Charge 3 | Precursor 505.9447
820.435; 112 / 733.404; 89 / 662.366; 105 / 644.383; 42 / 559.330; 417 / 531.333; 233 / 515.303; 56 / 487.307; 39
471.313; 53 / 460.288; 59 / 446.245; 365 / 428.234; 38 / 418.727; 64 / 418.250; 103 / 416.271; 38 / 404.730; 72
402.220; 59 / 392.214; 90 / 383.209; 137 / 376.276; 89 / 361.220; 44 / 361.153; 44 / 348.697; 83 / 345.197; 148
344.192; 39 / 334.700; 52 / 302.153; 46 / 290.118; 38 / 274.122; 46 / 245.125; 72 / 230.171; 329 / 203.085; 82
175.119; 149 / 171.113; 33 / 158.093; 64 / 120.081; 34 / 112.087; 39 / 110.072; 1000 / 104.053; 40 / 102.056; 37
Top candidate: (+229.16)-DTLHSAMAVVSR (prob. 99%)
Mods: a TMT 6/10/11-plex tag on the N-terminus; Formula: C61[13C]4H111N18[15N]O20S; Calculated mass: 1514.8078 Da; Explained intensity: 83%; Bonds covered: 9 of 11
Fragment ions:
  104.053 imm M
  110.072 imm H
  112.087 imm R-NH3
  158.093 y1-NH3
  171.113 int. AV
  175.119 y1
  203.085 int. AM
  230.171 whole tag
  245.125 y2-NH3
  274.122 int. AMA
  290.118 int. SAM
  302.153 int. MAV
  344.192 y3-NH3
  345.197 b1
  348.697 b4++
  361.153 int. SAMA
  361.220 y3
  383.209 b5-H2O++
  392.214 b5++
  418.250 a2
  418.727 b6-H2O++
  428.234 b2-H2O
  446.245 b2
  460.288 y4
  559.330 b3
  662.366 y6
  733.404 y7
  820.435 y8

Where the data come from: The sample was taken from Mus musculus. Conditions of this sample: material: skeletal muscle. Protease used: trypsin. Data were collected on Q Exactive HF.